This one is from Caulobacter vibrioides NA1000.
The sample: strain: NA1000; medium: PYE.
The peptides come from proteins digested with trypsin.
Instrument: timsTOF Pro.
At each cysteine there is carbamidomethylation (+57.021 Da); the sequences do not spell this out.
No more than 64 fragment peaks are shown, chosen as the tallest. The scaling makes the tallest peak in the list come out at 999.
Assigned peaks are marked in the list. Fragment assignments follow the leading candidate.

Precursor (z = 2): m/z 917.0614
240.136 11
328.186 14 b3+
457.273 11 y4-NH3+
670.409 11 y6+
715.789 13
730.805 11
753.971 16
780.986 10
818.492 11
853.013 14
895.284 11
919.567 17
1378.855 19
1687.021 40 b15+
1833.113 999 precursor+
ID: VVEKPVIIERPVVVEK - tentative